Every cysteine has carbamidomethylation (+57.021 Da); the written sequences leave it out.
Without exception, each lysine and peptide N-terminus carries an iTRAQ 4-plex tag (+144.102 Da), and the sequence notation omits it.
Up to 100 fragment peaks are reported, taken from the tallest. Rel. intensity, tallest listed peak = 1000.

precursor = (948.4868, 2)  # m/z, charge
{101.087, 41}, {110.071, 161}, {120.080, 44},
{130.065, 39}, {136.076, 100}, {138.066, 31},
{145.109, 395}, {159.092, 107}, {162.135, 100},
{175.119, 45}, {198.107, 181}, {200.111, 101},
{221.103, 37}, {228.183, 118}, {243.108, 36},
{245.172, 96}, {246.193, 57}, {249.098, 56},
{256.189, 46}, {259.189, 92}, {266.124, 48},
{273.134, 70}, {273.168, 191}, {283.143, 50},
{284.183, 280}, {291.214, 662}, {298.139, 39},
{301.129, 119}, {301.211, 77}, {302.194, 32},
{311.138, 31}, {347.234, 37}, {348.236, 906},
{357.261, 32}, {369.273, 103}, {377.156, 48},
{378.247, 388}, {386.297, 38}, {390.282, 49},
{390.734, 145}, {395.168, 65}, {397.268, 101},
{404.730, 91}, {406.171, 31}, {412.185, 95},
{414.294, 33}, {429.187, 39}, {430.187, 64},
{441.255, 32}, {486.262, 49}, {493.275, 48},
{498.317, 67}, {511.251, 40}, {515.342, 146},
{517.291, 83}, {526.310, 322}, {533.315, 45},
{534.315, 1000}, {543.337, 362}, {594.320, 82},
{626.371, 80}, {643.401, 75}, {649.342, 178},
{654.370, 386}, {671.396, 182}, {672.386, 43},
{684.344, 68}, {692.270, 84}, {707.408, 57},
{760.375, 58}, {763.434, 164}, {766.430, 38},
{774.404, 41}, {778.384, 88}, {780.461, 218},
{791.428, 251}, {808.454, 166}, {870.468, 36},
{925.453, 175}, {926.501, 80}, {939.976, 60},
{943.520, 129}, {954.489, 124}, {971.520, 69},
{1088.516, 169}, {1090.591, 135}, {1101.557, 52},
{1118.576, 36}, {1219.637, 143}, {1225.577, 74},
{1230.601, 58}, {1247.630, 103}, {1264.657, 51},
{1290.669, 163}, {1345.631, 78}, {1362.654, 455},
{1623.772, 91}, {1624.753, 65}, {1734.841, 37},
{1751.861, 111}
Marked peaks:
* 291.214 = y1
* 348.236 = y2
* 534.315 = y3
* 649.342 = y4
* 778.384 = y5
* 925.453 = y6
* 1088.516 = y7
* 1225.577 = y8
* 301.211 = b1
* 414.294 = b2
* 543.337 = b3
* 671.396 = b4
* 808.454 = b5
* 971.520 = b6
* 486.262 = b6 2+
* 1118.576 = b7
* 1247.630 = b8
* 1362.654 = b9
* 517.291 = y3-NH3
* 760.375 = y5-H2O
* 397.268 = b2-NH3
* 526.310 = b3-NH3
* 654.370 = b4-NH3
* 791.428 = b5-NH3
* 954.489 = b6-NH3
* 1101.557 = b7-NH3
* 1230.601 = b8-NH3
* 1345.631 = b9-NH3
* 386.297 = a2
* 515.342 = a3
* 643.401 = a4
* 780.461 = a5
* 943.520 = a6
* 1090.591 = a7
* 1219.637 = a8
* 939.976 = prec-NH3 2+
* 266.124 = int(QH)
* 273.134 = int(HY-CO)
* 283.143 = int(YF-CO)
* 301.129 = int(HY)
* 311.138 = int(YF)
* 377.156 = int(EQH-H2O)
* 395.168 = int(EQH)
* 429.187 = int(QHY)
* 110.071 = immonium H
* 120.080 = immonium F
* 136.076 = immonium Y
* 159.092 = immonium W
* 145.109 = tag ion
ID: RIEQHYFEDWGK
Posterior probability: 0.99
Alternatives: none
Chemical formula: C82[13C]6H126N22[15N]2O23
Calculated monoisotopic mass: 1894.9570 Da
Share of listed intensity explained: 67%
Cleavages seen: 11 of 11
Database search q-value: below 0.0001
Source protein: Metaxin-2 (Mtx2, O88441)
Protein positions: 248-259
Taxon: Mus musculus
Residues the ladder does not order: none

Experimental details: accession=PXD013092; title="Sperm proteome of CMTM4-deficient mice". Sample organism: Mus musculus. Sample details: material: sperm; itraq mix: Cmtm4 knockout and wild type. The digest was prepared with trypsin. Instrument of acquisition: Q Exactive.